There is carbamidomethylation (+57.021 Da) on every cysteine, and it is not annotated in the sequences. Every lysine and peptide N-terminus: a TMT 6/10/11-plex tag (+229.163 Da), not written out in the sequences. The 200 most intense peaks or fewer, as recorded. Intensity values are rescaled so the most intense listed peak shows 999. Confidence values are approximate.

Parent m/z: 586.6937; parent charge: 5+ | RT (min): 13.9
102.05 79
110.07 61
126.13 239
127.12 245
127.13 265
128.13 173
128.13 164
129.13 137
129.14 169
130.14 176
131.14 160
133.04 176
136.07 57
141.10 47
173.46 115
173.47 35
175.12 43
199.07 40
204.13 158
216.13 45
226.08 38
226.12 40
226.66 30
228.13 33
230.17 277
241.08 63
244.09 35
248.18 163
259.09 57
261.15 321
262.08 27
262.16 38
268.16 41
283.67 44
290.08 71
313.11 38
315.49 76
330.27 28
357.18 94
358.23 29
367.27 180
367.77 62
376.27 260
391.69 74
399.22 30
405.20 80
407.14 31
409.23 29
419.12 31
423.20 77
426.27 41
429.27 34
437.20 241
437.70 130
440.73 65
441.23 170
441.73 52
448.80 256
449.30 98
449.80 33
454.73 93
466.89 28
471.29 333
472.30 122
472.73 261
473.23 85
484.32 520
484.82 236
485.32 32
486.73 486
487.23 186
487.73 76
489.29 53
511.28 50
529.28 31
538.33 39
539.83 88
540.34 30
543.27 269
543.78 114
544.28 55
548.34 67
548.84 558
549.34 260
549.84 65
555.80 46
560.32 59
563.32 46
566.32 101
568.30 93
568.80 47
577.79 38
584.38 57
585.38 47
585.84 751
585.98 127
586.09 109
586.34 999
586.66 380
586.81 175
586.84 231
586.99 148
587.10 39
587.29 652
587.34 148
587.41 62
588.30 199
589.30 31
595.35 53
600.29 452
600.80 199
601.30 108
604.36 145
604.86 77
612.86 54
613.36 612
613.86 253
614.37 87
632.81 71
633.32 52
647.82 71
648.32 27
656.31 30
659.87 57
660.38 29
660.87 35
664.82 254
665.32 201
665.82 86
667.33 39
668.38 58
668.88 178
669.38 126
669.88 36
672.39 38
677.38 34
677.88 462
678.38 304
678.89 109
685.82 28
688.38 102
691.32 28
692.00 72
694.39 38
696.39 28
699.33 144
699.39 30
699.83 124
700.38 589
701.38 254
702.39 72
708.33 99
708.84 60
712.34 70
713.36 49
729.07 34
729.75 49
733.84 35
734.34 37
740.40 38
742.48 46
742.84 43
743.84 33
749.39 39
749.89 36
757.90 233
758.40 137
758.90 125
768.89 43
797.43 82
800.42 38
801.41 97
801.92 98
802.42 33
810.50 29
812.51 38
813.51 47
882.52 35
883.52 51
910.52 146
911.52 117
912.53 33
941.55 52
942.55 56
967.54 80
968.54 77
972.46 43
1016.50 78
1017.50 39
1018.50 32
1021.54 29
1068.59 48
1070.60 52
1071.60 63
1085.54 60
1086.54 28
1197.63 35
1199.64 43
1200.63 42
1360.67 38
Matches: {"QAHM(+15.99)CVLNESCEEEAYKK": "98%"}
Mods: oxidation on M4
Chemical formula: C115[13C]12H204N29[15N]3O40S3
Error: -2.3 ppm
Bond coverage: 17 of 17
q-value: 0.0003
Neutral mass: 2928.432 Da
Residues whose order the peaks leave open: none
Ion assignments: 376.27 = y1 +K, 367.27 = y2++ +K, 448.80 = y3++ +Y, 484.32 = y4++ +A, 548.84 = y5++ +E, 613.36 = y6++ +E, 677.88 = y7++ +E, 757.90 = y8++ +C, 801.41 = y9++ +S, 358.23 = b1 +Q, 429.27 = b2 +A, 566.32 = b3 +H, 283.67 = b3++, 713.36 = b4 +M(+15.99), 357.18 = b4++, 437.20 = b5++ +C, 972.46 = b6 +V, 486.73 = b6++, 1085.54 = b7 +L, 543.27 = b7++, 600.29 = b8++ +N, 664.82 = b9++ +E, 708.33 = b10++ +S, 539.83 = y5-H2O++, 604.36 = y6-H2O++, 668.88 = y7-H2O++, 749.39 = y8-NH3++, 1021.54 = b7-CH4SO, 656.31 = b9-NH3++, 699.33 = b10-H2O++, 538.33 = a3, 226.08 = NE-H2O internal, 228.13 = LN internal, 241.08 = EE-H2O internal, 244.09 = NE internal, 259.09 = EE internal, 262.08 = CE-CO internal, 290.08 = CE internal, 407.14 = M(+15.99)CV internal, 419.12 = CEE internal, 487.23 = CVLN internal, 102.05 = immonium E, 110.07 = immonium H, 133.04 = immonium C(cam), 136.07 = immonium Y, 230.17 = cleaved tag, 126.13 = reporter ion, 127.12 = reporter ion, 127.13 = reporter ion, 128.13 = reporter ion, 128.13 = reporter ion, 129.13 = reporter ion, 129.14 = reporter ion, 130.14 = reporter ion, 131.14 = reporter ion, 367.77 = y2++ isotope, 437.70 = b5++ isotope, 449.30 = y3++ isotope, 449.80 = y3++ 2nd isotope, 484.82 = y4++ isotope, 485.32 = y4++ 2nd isotope, 540.34 = y5-H2O++ isotope, 543.78 = b7++ isotope, 544.28 = b7++ 2nd isotope, 549.34 = y5++ isotope, 549.84 = y5++ 2nd isotope, 600.80 = b8++ isotope, 601.30 = b8++ 2nd isotope, 604.86 = y6-H2O++ isotope, 613.86 = y6++ isotope, 614.37 = y6++ 2nd isotope, 665.32 = b9++ isotope, 665.82 = b9++ 2nd isotope, 669.38 = y7-H2O++ isotope, 669.88 = y7-H2O++ 2nd isotope, 678.38 = y7++ isotope, 678.89 = y7++ 2nd isotope, 699.83 = b10-H2O++ isotope, 708.84 = b10++ isotope, 749.89 = y8-NH3++ isotope, 758.40 = y8++ isotope, 758.90 = y8++ 2nd isotope, 1086.54 = b7 isotope

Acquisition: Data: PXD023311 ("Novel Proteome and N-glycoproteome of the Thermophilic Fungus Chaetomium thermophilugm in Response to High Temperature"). This one is from Thermochaetoides thermophila. Recorded for this sample: strain: CGMCC 3.17990; material: mycelium; medium: CCM medium; time: 3 days growth; temperature: 30, 50 and 55 °C mixed in one TMT set; fraction: 11. Proteolysis: trypsin. Instrument: Q Exactive Plus, HCD.